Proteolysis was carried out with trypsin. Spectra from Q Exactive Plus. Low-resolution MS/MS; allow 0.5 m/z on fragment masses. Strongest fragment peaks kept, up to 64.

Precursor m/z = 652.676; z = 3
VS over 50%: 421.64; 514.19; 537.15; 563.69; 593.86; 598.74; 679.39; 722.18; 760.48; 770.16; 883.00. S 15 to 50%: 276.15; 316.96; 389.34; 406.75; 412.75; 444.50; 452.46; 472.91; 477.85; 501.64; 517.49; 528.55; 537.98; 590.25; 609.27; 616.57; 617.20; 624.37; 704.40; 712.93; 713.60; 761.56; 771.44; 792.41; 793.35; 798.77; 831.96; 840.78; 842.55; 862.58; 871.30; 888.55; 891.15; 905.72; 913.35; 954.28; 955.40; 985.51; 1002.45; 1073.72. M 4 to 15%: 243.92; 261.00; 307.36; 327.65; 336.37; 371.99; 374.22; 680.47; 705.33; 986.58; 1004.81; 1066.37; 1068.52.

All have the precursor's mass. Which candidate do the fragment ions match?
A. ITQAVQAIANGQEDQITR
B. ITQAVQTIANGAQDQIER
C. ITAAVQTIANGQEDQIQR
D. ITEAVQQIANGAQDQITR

ITEAVQQIANGAQDQITR, labeled D.

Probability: 99%
Fragment matches: 276.15 -> y_2 | 389.34 -> y_3 | 760.48 -> y_6 | 888.55 -> y_8 | 1002.45 -> y_9 | 501.64 -> y_9^2 | 537.15 -> y_10^2 | 593.86 -> y_11^2 | 722.18 -> y_13^2 | 771.44 -> y_14^2 | 514.19 -> b_5 | 770.16 -> b_7 | 477.85 -> b_9^2 | 1068.52 -> b_10 | 563.69 -> b_11^2 | 598.74 -> b_12^2 | 840.78 -> b_16^2 | 712.93 -> y_13-H2O^2 | 831.96 -> b_16-H2O^2 | 871.30 -> y_16^2 or y_8-NH3 | 761.56 -> y_6 13C